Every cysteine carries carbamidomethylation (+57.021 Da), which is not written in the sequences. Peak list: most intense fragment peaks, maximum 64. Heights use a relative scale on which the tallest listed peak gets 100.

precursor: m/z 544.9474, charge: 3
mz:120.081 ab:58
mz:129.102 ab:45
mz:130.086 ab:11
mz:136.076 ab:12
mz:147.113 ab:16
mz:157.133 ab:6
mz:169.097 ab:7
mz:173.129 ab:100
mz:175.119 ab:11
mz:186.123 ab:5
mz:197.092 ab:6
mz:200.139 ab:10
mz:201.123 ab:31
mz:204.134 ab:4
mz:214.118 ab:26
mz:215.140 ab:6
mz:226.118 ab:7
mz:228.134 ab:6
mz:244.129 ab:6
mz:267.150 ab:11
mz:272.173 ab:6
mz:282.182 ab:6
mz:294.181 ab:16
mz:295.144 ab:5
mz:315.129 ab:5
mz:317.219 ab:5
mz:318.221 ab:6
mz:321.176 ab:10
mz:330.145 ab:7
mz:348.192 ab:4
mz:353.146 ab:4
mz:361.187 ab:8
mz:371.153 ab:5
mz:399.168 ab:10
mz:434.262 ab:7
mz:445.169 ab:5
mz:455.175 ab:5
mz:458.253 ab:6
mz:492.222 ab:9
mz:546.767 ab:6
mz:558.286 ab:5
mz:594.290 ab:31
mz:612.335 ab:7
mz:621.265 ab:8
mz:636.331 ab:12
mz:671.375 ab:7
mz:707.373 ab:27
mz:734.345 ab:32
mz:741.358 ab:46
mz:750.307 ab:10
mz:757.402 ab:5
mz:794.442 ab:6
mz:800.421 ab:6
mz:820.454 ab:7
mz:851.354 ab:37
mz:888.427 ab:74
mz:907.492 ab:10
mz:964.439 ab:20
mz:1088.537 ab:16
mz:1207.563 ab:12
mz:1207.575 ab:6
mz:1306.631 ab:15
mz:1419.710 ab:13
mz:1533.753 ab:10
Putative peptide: VNIVDKITEEMGER
Est. probability: 99%
Modified residues: none; Elemental formula: C68H117N19O25S; Monoisotopic mass: 1631.8189 Da; Precursor error: +0.9 ppm; Bond coverage: 11 of 13; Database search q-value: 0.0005; Taxon: Nematostella vectensis; Neutral mass: 1631.820 Da; Order taken from the database: M11-E13
Assignments:
175.119,y1
186.123,a2
197.092,b2-17
214.118,b2
492.222,y4
546.767,y9^2
621.265,y5
750.307,y6
851.354,y7
964.439,y8
1207.563,y10
1306.631,y11
1419.710,y12
1533.753,y13

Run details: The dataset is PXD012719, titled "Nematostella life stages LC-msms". Taxonomy: Nematostella vectensis. Digestion of the proteins employed trypsin. The data come from Q Exactive. Peaks come from MaxQuant's processed lists, in which most multiply charged fragments are given as 1+.